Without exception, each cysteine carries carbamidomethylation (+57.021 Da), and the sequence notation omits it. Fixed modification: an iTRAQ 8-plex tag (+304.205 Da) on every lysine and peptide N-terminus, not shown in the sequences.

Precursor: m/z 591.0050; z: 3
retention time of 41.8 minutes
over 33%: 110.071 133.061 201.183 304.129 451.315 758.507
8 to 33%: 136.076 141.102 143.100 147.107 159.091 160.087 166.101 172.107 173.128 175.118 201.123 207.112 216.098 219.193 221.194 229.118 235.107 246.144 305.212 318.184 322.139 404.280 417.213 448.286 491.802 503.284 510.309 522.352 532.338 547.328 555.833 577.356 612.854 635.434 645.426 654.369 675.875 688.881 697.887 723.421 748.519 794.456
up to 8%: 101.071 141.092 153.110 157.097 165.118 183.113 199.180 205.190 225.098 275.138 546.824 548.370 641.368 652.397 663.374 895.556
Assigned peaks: 133.061 = y1+ +N, 246.144 = y2+ +I, 404.280 = b1+ +V, 532.338 = b2+ +Q, 645.426 = b3+ +L, 758.507 = b4+ +L, 895.556 = b5+ +H, 448.286 = b5++, 491.802 = b6++ +S, 555.833 = b7++ +Q, 612.854 = b8++ +N, 663.374 = b9++ +T, 229.118 = y2-NH3+, 546.824 = b7-H2O++, 654.369 = b9-H2O++, 697.887 = b10-H2O++, 101.071 = immonium Q, 110.071 = immonium H, 305.212 = tag ion
Peptide matches:
1. VQLLHSQNTSLIN (confidence 0.99)
Formula: C70[13C]7H131N22[15N]O24
Theoretical neutral mass: 1769.9943 Da
Matched intensity: 40%
Measured neutral mass: 1769.993 Da
Specificity: one end was not made by the enzyme
Order not fixed by the main ion series: S10-L11

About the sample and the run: The protease used was trypsin. Spectra were acquired on Q Exactive.